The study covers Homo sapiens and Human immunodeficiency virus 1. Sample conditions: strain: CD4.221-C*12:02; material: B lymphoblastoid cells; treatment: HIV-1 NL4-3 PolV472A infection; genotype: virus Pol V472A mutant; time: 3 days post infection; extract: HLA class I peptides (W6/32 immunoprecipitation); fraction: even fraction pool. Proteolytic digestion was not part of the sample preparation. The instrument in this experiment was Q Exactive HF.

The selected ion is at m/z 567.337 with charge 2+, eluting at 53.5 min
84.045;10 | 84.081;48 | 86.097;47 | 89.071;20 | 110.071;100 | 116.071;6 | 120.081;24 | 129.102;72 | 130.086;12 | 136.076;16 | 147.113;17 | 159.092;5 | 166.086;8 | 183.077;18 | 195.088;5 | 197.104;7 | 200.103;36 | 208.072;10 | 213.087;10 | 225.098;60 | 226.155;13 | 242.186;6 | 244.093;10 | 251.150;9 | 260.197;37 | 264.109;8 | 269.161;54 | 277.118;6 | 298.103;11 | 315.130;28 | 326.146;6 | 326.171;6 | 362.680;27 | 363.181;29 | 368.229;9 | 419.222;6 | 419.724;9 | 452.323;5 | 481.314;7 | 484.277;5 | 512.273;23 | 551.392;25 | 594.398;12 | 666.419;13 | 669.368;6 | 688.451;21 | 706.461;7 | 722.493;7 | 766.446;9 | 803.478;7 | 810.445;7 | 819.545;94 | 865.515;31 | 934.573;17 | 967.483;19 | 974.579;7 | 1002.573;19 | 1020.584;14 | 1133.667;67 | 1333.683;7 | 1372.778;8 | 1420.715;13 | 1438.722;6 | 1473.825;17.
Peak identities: 269.161 = y2+ +HL | 368.229 = y3+ +V | 481.314 = y4+ +L | 594.398 = y5+ +L | 722.493 = y6+ +K | 819.545 = y7+ +P | 934.573 = y8+ +D | 200.103 = b2+ +AQ | 315.130 = b3+ +D | 766.446 = b7+ | 865.515 = b8+ +V | 1002.573 = b9+ +H | 251.150 = y2-H2O+ | 183.077 = b2-NH3+ | 298.103 = b3-NH3+ | 974.579 = a9+ | 1133.667 = p+ | 452.323 = PKLL internal | 551.392 = PKLLV internal | 688.451 = PKLLVH internal | 84.045 = immonium Q-NH3 | 84.081 = immonium K-NH3 | 86.097 = immonium L/I | 110.071 = immonium H
Best candidate: AQDPKLLVHL
Confidence in the match: 0.99
Could also be: none found
Elemental formula: C52H88N14O14
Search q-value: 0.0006
Protein's organism: Homo sapiens
Measured neutral mass: 1132.659 Da
Residues whose order the peaks leave open: A1-Q2